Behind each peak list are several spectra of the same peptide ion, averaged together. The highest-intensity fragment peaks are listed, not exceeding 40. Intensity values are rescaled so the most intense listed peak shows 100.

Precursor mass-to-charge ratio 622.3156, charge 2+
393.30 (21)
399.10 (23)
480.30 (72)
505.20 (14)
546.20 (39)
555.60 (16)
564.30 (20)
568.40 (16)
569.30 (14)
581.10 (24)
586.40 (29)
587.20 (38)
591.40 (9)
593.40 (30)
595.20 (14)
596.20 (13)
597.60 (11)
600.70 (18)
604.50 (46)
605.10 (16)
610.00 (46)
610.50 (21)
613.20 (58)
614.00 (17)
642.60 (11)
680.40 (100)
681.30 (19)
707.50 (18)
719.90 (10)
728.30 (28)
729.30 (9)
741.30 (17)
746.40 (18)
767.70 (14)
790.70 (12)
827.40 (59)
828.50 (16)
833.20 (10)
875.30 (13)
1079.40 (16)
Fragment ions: 680.40 (y6), 480.30 (y4), 827.40 (y7), 613.20 (prec-H2O 2+), 546.20 (b5-H2O), 593.40 (y5), 393.30 (y3), 564.30 (b5), 681.30 (y6 M+1), 746.40 (b7-H2O), 828.50 (y7 M+1)
Candidates:
1) ESSLFSISM(+15.99)VK, 99%
Mods: oxidation on M9
Theoretical neutral mass: 1242.6166 Da
Explained intensity: 46%
Cleavages seen: 5 of 10
Species: Schizosaccharomyces pombe
Residues whose order the peaks leave open: E1-L4, M9-K11

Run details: organism=Schizosaccharomyces pombe. Ion dissociation was performed by CID. Fragment tolerance: 0.5 m/z.